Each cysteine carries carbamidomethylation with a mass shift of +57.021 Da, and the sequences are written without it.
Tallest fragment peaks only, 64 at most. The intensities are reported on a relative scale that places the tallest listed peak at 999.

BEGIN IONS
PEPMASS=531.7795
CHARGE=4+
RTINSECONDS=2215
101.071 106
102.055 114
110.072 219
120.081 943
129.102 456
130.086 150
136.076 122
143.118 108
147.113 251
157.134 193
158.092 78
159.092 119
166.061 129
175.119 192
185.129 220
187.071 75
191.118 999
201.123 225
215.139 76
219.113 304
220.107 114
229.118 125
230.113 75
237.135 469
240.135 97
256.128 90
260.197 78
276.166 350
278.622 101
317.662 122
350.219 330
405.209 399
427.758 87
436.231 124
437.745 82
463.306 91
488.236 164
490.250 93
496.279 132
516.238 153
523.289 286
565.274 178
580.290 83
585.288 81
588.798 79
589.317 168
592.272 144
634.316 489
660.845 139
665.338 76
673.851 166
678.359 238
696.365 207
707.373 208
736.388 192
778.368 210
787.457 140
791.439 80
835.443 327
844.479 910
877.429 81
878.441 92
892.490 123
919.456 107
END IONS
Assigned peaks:
mz,ion
175.119,y_1 +R
276.166,y_2 +T
405.209,y_3 +E
634.316,y_5 +TQ
317.662,y_5(2+)
919.456,y_8 +DAV
588.798,y_10(2+) +EK
673.851,y_12(2+) +GI
237.135,b_2 +VH
350.219,b_3 +L
463.306,b_4 +L
707.373,b_6 +ED
660.845,b_12(2+)
696.365,b_13(2+) +A
158.092,y_1-NH3
516.238,y_4-NH3
580.290,y_10-NH3(2+)
665.338,y_12-NH3(2+)
101.071,immonium Q
102.055,immonium E
110.072,immonium H
Ranked matches:
  VHLLEDAGIEKDAVTQETR	0.99
Modified residues: none
Calculated monoisotopic mass: 2123.0859 Da
Intensity explained: 32%
Source protein: Protein TALPID3 (KIAA0586, Q9BVV6)
Protein positions: 134-152
Order not fixed by the main ion series: V1-H2, E5-D6, G8-I9, E10-K11, T15-Q16

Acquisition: Source organism: Homo sapiens. The sample: strain: HEK293T; medium: DMEM with 10% fetal calf serum and 2 mM glutamine; method: Q Exactive, HCD, label-free. Peptides were produced with trypsin as the protease. Note that fragmentation was by HCD.